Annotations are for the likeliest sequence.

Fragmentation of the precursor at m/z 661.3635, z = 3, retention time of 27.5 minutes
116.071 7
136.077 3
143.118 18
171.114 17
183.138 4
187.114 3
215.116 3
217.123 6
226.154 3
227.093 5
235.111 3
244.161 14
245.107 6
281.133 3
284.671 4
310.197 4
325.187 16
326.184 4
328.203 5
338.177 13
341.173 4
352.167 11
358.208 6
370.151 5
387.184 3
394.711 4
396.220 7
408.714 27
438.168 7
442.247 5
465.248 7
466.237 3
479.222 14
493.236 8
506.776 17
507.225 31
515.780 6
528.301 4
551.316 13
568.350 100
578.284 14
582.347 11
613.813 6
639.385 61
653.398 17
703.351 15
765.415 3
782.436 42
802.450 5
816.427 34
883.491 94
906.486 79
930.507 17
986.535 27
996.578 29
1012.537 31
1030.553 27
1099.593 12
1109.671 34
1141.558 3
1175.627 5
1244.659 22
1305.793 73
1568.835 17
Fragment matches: {"244.161": "y2", "358.208": "y3", "568.350": "y5", "284.671": "y5++", "639.385": "y6", "782.436": "y7", "883.491": "y8", "442.247": "y8++", "996.578": "y9", "1109.671": "y10", "1305.793": "y12", "653.398": "y12++", "906.486": "y16++", "171.114": "b2", "986.535": "b9", "1099.593": "b10", "226.154": "y2-H2O", "341.173": "y3-NH3", "551.316": "y5-NH3", "765.415": "y7-NH3", "1568.835": "y14-NH3", "143.118": "a2", "325.187": "int. PLN", "396.220": "int. APLN", "507.225": "int. PEE[Methyl]H", "703.351": "int. PEE[Methyl]HPV"}
Candidate: VAPEE[Methyl]HPVLLTE[Methyl]APLNPK
Conf.: 35%
Close rivals: VAPE[Methyl]EHPVLLTE[Methyl]APLNPK (35%); VAPEE[Methyl]HPVILTE[Methyl]APLNPK (15%)
Precursor neutral mass: 1981.069 Da

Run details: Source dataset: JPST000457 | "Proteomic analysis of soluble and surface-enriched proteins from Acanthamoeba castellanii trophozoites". Conditions of this sample: organism: Acanthamoeba castellanii; material: trophozoite cells; method: SDS-PAGE gel bands, nanoESI LC-MS/MS. Proteins were proteolysed with trypsin.